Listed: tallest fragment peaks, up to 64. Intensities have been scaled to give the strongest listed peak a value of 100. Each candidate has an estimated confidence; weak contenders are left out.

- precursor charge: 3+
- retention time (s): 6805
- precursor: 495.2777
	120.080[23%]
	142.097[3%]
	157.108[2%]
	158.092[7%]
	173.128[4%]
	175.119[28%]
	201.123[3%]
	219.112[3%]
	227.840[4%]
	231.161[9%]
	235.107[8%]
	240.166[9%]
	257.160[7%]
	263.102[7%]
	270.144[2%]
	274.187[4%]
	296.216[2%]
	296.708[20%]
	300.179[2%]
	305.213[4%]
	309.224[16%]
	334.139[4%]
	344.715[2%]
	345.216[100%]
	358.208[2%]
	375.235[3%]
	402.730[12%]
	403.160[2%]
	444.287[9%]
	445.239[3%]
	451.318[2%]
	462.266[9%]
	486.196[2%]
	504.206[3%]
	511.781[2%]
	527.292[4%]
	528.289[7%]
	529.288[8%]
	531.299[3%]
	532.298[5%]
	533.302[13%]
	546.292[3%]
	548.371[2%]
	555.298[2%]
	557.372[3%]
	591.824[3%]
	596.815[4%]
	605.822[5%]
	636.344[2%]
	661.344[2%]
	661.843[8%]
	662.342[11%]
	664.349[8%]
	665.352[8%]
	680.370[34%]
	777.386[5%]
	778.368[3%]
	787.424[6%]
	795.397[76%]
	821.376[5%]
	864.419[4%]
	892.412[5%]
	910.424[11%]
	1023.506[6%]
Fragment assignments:
175.12 → y(1) +R
274.19 → y(2) +V
375.24 → y(3) +T
462.27 → y(4) +S
533.30 → y(5) +A
680.37 → y(6) +F
795.40 → y(7) +D
910.42 → y(8) +N(+0.98)
1023.51 → y(9) +L
231.16 → b(1)²⁺ +(+304.21)-R
345.22 → b(3)²⁺ +LN(+0.98)
402.73 → b(4)²⁺ +D
511.78 → b(6)²⁺ +FA
555.30 → b(7)²⁺ +S
605.82 → b(8)²⁺ +T
157.11 → y(1)-H2O
158.09 → y(1)-NH3
257.16 → y(2)-NH3
358.21 → y(3)-NH3
445.24 → y(4)-NH3
777.39 → y(7)-H2O
778.37 → y(7)-NH3
892.41 → y(8)-H2O
557.37 → b(2)-NH3
787.42 → b(4)-NH3
546.29 → b(7)-H2O²⁺
596.82 → b(8)-H2O²⁺
173.13 → int TV-CO
201.12 → int TV
219.11 → int FA
235.11 → int DF-CO
263.10 → int DF
334.14 → int DFA
120.08 → immonium F
305.21 → tag ion
Suggested sequence: (+304.21)-RLN(+0.98)DFASTVR - 0.99
Formula: C58[13C]7H107N17[15N]2O20
Calculated mass: 1482.8115 Da
Share of listed intensity explained: 73%
Bond coverage: 9 of 9
Source protein: Cytochrome c oxidase subunit 5A, mitochondrial (COX5A, P20674)
Location: 98-107
Taxon: Homo sapiens
Measured neutral mass: 1482.811 Da

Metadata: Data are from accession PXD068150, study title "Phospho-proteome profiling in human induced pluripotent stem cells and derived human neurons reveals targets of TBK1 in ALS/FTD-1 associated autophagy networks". Sample origin: Homo sapiens. Conditions of this sample: method: TMTpro 18-plex, Orbitrap HCD MS2. Digest: trypsin. The spectra were recorded with HCD fragmentation.